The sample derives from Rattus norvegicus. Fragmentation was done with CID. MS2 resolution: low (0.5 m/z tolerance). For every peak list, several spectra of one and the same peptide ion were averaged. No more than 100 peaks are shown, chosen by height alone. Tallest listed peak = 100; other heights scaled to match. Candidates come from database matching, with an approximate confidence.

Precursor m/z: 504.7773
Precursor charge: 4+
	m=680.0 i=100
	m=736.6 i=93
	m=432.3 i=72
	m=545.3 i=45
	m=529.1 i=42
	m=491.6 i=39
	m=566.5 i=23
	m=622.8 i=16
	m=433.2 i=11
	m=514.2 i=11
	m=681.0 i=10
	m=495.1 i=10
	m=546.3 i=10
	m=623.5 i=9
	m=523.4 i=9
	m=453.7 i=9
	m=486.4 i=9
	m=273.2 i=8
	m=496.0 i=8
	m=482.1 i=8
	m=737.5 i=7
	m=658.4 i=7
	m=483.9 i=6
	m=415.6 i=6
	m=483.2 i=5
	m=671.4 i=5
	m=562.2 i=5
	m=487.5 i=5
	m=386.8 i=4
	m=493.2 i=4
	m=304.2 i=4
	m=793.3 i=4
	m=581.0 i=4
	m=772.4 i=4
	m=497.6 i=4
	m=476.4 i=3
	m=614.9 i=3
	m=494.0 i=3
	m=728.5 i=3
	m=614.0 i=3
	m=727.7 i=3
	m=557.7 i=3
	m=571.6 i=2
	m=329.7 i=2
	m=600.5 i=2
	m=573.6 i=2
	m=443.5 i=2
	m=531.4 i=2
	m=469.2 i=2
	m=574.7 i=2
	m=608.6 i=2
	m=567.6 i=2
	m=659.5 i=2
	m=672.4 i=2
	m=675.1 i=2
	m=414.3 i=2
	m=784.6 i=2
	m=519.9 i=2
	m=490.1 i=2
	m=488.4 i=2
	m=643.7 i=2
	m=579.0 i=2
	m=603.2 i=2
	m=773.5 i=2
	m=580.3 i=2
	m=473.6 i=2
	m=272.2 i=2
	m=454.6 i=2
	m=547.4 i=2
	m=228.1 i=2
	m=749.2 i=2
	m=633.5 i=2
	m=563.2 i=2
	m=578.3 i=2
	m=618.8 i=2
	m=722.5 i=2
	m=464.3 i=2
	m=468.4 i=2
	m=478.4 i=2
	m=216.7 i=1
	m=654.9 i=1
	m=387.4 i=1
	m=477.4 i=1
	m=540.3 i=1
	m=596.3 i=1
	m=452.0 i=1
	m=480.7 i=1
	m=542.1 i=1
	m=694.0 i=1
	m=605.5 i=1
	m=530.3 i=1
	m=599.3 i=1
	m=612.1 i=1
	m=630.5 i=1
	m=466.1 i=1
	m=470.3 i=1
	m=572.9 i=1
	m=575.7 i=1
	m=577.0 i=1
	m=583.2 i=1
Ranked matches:
1. RDFKVDQEIINIIQER (prob. 0.99)
PTMs: none
Intensity explained: 66%
Order not fixed by the main ion series: R1-I9, E15-R16
Marked peaks: 680.0 b11(2+), 736.6 b12(2+), 432.3 y3, 545.3 y4, 529.1 b13(3+), 491.6 b12(3+), 566.5 b9(2+), 622.8 b10(2+), 433.2 y3 M+1, 546.3 y4 M+1, 453.7 b11(3+), 273.2 y4(2+), 658.4 y5, 304.2 y2, 772.4 y6, 659.5 y5 M+1, 773.5 y6 M+1